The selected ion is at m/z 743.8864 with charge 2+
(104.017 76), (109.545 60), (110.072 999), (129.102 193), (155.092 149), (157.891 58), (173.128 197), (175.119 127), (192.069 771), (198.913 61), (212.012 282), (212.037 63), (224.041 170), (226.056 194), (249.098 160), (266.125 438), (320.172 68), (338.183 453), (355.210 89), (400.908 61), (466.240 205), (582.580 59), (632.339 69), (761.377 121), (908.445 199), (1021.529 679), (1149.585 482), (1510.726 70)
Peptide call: TVHQLFEETVQR
Assignment confidence: almost certain
Modified residues: none; Precursor error: +0.4 ppm; Explained intensity: 62%; Bonds covered: 6 of 11; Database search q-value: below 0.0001; From protein: Surfactin synthase subunit 2 (srfAB, Q04747); Protein positions: 2542-2553; Precursor neutral mass: 1485.758 Da; Order not fixed by the main ion series: T1-H3, E8-Q11
Marked peaks: y1 = 175.119 | y5 = 632.339 | y6 = 761.377 | y7 = 908.445 | y8 = 1021.529 | y9 = 1149.585 | b3 = 338.183 | b4 = 466.240 | b3-H2O = 320.172 | a2 = 173.128 | int HQ = 266.125 | Imm-H = 110.072

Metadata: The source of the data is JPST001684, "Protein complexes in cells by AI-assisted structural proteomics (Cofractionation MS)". Species of origin: Bacillus subtilis subsp. subtilis str. 168. Proteolysis was carried out with trypsin. The instrument in this experiment was Q Exactive.